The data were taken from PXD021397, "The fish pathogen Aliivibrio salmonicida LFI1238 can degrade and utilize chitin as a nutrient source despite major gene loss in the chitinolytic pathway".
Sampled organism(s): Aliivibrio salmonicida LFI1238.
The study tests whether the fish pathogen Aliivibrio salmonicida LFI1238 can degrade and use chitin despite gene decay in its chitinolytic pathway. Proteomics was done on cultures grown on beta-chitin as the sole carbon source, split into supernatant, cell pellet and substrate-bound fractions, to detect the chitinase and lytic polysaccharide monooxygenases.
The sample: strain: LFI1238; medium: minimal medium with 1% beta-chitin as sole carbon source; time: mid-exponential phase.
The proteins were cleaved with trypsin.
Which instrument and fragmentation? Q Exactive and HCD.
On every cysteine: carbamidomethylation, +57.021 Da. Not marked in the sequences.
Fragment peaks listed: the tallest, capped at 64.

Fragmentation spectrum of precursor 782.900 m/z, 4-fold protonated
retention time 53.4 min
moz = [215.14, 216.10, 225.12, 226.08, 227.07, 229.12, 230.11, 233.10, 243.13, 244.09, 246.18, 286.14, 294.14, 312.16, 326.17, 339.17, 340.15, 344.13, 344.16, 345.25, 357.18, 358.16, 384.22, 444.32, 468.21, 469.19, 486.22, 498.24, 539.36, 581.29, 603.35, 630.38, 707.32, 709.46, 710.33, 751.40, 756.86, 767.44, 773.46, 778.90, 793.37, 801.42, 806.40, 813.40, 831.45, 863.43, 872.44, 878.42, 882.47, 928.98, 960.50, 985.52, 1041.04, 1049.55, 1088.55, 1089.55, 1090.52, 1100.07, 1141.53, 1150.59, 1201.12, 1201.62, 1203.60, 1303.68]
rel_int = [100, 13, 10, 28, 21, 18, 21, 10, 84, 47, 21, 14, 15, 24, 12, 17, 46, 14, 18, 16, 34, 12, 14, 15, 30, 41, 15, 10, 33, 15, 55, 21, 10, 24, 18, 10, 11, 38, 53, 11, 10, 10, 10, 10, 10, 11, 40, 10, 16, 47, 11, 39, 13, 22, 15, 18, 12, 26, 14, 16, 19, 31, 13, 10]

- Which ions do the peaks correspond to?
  [(215.14, "internal-LE-CO"), (243.13, "internal-LE"), (244.09, "b2"), (928.98, "y16^2+"), (340.15, "b3-NH3"), (469.19, "b4-NH3"), (872.44, "y15^2+"), (985.52, "y17^2+"), (767.44, "y7"), (357.18, "b3"), (1201.62, "y21^2+ M+1"), (468.21, "b4-H2O"), (226.08, "b2-H2O"), (1100.07, "y19^2+"), (1049.55, "y18^2+"), (227.07, "b2-NH3"), (246.18, "y2"), (630.38, "y6"), (230.11, "internal-TQ"), (1201.12, "y21^2+"), (710.33, "b6-H2O"), (229.12, "internal-DL"), (339.17, "b3-H2O"), (1150.59, "y20^2+"), (345.25, "y3"), (882.47, "y8"), (444.32, "y4"), (581.29, "b5-H2O"), (486.22, "b4"), (384.22, "y7^2+"), (1141.53, "b10-H2O"), (286.14, "internal-GEV"), (216.10, "a2"), (1041.04, "y18-NH3^2+"), (358.16, "internal-DLE"), (863.43, "y15-H2O^2+"), (225.12, "internal-LE-H2O")]

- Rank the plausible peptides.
  QDLELETTTQLINEYRDALDHGEVVVK
Probability correct: 0.99

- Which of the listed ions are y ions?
  y2, y3, y4, y6, y7, y8, y15, y16, y17, y18, y19, y20 and y21.

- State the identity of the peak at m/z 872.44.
  The annotation at m/z 872.44 is y15^2+, which stands for the last 15 residues (NEYRDALDHGEVVVK), charge 2+.

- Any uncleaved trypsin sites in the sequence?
  1 skipped, after R16.

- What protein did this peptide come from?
  2-oxoglutarate dehydrogenase E1 component (sucA, B6EHV4), residues 498 to 524.